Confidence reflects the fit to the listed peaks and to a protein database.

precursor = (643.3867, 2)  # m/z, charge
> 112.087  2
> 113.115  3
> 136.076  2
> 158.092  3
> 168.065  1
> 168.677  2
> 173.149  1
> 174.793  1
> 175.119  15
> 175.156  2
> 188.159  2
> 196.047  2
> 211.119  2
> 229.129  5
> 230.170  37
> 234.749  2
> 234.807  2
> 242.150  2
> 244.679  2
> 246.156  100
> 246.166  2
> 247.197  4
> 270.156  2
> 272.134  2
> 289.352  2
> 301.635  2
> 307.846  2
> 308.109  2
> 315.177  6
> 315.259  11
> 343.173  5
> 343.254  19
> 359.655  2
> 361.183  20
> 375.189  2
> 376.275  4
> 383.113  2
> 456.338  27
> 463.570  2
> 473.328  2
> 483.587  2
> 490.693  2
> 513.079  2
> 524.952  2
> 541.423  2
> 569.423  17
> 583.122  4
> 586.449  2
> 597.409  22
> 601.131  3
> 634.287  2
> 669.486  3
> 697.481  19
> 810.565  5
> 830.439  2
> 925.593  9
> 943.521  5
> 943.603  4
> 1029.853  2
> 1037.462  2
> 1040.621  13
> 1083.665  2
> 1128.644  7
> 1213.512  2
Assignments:
mz,ion
175.119,y1 +R
246.156,y2 +A
361.183,y3 +D
830.439,y7
943.521,y8 +I
343.254,b1 +[TMT6plex]-I
456.338,b2 +I
569.423,b3 +L
925.593,b6 +EIN
1040.621,b7 +D
158.092,y1-NH3
229.129,y2-NH3
343.173,y3-H2O
315.259,a1
541.423,a3
112.087,imm R-NH3
230.170,tag ion
Proposed peptide: [TMT6plex]-IILEINDAR (low, 60%); else [TMT6plex]-IILEIDNAR (very low, 15%)
The peaks leave doubt about the order of one residue pair.
Precursor neutral mass: 1284.759 Da

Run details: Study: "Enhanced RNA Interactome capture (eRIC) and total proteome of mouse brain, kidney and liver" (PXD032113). The biological source of the sample is Mus musculus. The sample: strain: C57BL/6J; genotype: wild type. Proteins were subjected to digestion with trypsin. Instrument: Orbitrap Fusion Lumos.